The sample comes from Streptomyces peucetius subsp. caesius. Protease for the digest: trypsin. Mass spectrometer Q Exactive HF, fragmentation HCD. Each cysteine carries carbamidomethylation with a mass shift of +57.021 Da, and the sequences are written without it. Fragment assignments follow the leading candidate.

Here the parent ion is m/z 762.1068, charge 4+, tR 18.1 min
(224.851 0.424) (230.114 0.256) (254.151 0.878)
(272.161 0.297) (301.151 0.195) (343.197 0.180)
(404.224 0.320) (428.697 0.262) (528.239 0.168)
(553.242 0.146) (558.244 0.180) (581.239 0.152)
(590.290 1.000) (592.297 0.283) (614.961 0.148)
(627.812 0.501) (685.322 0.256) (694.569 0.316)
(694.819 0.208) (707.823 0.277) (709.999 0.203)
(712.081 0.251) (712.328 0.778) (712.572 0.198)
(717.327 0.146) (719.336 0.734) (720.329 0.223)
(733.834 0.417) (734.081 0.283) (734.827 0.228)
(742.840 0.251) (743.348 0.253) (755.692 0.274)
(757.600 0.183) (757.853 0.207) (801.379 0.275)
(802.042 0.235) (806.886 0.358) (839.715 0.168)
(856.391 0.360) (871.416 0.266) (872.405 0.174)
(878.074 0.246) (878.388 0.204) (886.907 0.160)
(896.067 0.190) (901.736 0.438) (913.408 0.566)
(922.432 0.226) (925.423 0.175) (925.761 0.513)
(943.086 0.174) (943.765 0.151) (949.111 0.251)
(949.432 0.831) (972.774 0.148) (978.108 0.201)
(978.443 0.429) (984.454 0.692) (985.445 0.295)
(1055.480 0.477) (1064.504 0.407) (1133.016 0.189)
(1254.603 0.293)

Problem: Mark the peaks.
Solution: 230.114 [internal SAA], 254.151 [b3-H2O], 272.161 [b3], 301.151 [internal SAAA], 343.197 [b4], 404.224 [y4], 428.697 [y8++], 528.239 [y11++], 558.244 [b12-H2O++], 590.290 [y6], 592.297 [y12++], 627.812 [y13++], 685.322 [y14++], 709.999 [y23+++], 712.081 [y30++++], 712.328 [y30++++ iso1], 717.327 [b16++], 719.336 [y7], 733.834 [y15-H2O++], 742.840 [y15++], 743.348 [y15++ iso1], 755.692 [y24+++], 757.600 [precursor-H2O++++], 757.853 [precursor-NH3++++], 801.379 [y25+++], 806.886 [y16++], 839.715 [y26+++], 856.391 [y8], 878.074 [y27+++], 901.736 [y28+++], 913.408 [y9], 925.423 [y29+++], 925.761 [y29+++ iso1], 949.111 [y30+++], 978.108 [y31+++], 978.443 [y31+++ iso1], 984.454 [y10], 1055.480 [y11], 1064.504 [y23++], 1133.016 [y24++], 1254.603 [y13]

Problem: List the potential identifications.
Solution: {"LSAAADDHHGASATGAKDDAKAAGHEGEAASR": 0.99}